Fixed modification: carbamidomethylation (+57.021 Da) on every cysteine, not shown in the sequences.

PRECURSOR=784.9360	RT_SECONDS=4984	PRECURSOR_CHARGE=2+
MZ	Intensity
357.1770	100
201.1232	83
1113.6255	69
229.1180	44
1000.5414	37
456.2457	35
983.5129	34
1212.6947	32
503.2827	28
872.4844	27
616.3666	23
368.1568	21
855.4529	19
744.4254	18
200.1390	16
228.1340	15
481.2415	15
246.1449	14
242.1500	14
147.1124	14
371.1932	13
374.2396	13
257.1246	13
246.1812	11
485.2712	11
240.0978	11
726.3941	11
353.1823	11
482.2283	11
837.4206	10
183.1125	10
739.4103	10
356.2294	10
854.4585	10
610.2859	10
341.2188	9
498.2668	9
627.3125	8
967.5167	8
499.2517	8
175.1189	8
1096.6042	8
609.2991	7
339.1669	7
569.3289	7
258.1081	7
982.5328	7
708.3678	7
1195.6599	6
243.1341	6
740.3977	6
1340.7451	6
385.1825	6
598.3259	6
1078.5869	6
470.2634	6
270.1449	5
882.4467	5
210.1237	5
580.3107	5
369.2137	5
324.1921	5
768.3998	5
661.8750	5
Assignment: DIQVLQQQLEQVK (near certain, 99%)
Calculated monoisotopic mass: 1567.8570 Da
Matched intensity: 79%
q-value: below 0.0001
Protein match: Dynein regulatory complex protein 1 (g.11809, A0A1B6H2U9)
Residues: 291-303
Observed mass: 1567.857 Da
Stretches of unproven order: D1-I2
Fragment assignments: {"147.1124": "y1", "246.1812": "y2", "374.2396": "y3", "503.2827": "y4", "616.3666": "y5", "744.4254": "y6", "872.4844": "y7", "1000.5414": "y8", "1113.6255": "y9", "1212.6947": "y10", "1340.7451": "y11", "229.1180": "b2", "357.1770": "b3", "456.2457": "b4", "569.3289": "b5", "356.2294": "y3-H2O", "485.2712": "y4-H2O", "855.4529": "y7-NH3", "982.5328": "y8-H2O", "983.5129": "y8-NH3", "1096.6042": "y9-NH3", "1195.6599": "y10-NH3", "661.8750": "y11-H2O++", "339.1669": "b3-H2O", "201.1232": "a2", "200.1390": "internal QV-CO", "228.1340": "internal QV", "240.0978": "internal EQ-H2O", "242.1500": "internal IQ", "243.1341": "internal LE", "257.1246": "internal QQ", "258.1081": "internal EQ", "341.2188": "internal IQV", "353.1823": "internal QLE-H2O", "371.1932": "internal QLE", "385.1825": "internal QQQ", "470.2634": "internal LEQV", "498.2668": "internal LQQQ", "499.2517": "internal QQLE"}

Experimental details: Sample conditions: organism: Cuerna striata; material: spermatostyles (pooled from several males); extract: SDS-PAGE gel slice, in-gel tryptic digest; fraction: gel slice 2. Protease for the digest: trypsin. Data acquired on Orbitrap Fusion Lumos.